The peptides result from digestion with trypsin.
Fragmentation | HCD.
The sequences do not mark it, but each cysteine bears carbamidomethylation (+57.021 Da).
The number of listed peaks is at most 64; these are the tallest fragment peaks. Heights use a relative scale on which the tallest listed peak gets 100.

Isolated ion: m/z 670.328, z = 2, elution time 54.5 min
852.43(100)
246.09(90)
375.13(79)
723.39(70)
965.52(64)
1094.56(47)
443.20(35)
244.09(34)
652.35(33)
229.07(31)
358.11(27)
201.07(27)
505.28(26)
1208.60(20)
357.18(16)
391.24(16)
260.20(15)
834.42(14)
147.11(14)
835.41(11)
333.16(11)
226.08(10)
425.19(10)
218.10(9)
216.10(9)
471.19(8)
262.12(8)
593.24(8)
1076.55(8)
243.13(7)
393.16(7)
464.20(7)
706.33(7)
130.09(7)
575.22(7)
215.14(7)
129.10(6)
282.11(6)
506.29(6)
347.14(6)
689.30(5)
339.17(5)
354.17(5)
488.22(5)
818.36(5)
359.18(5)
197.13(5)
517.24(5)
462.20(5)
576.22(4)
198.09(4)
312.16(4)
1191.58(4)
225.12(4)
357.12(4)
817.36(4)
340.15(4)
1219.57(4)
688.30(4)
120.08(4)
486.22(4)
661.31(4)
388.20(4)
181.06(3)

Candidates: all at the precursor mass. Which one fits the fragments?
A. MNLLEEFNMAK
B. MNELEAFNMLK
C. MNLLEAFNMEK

MNELEAFNMLK, option B.

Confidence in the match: 99%
Annotation: y1 at 147.11; y2 at 260.20; y3 at 391.24; y4 at 505.28; y5 at 652.35; y6 at 723.39; y7 at 852.43; y8 at 965.52; y9 at 1094.56; y10 at 1208.60; b2 at 246.09; b3 at 375.13; b4 at 488.22; b6 at 688.30; y1-H2O at 129.10; y1-NH3 at 130.09; y7-H2O at 834.42; y7-NH3 at 835.41; y9-H2O at 1076.55; y10-NH3 at 1191.58; b2-NH3 at 229.07; b3-H2O at 357.12; b3-NH3 at 358.11; b4-NH3 at 471.19; b7-H2O at 817.36; a2 at 218.10; a3 at 347.14; int(EL-CO) at 215.14; int(NE-CO) at 216.10; int(EL-H2O) at 225.12; int(NE-H2O) at 226.08; int(EL) at 243.13; int(NE) at 244.09; int(FN) at 262.12; int(AFN) at 333.16; int(NEL-H2O) at 339.17; int(NEL) at 357.18; int(NML) at 359.18; int(FNM) at 393.16; int(AFNM) at 464.20; int(NELE) at 486.22; F immonium at 120.08